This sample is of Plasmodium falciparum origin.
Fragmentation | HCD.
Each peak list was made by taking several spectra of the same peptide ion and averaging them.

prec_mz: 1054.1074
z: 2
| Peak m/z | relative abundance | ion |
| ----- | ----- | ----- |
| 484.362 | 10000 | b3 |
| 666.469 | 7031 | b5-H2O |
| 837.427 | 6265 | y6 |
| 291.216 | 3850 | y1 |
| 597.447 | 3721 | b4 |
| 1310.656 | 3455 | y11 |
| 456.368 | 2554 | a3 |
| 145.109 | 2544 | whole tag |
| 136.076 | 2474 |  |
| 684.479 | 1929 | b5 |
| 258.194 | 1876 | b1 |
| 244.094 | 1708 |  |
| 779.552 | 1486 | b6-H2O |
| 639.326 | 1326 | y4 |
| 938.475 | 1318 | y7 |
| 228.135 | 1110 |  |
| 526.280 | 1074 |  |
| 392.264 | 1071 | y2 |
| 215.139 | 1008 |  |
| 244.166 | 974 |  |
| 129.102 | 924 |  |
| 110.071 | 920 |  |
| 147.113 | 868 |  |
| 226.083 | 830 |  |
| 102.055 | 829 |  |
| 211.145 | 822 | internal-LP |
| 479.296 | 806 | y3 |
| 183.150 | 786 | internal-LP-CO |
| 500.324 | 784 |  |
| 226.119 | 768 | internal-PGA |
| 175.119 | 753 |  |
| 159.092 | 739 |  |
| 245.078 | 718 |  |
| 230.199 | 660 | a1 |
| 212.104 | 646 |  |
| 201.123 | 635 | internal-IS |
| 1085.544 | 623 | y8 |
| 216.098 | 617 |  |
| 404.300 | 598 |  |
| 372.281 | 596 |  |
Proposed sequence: [iTRAQ4plex]-ILLISLPGAFTPTC[Carbamidomethyl]STK[iTRAQ4plex]
Assignment confidence: secure
Modifications: an iTRAQ 4-plex tag on the N-terminus, carbamidomethylation on C14 and an iTRAQ 4-plex tag on K17 | Backbone bonds with an ion: 12 of 16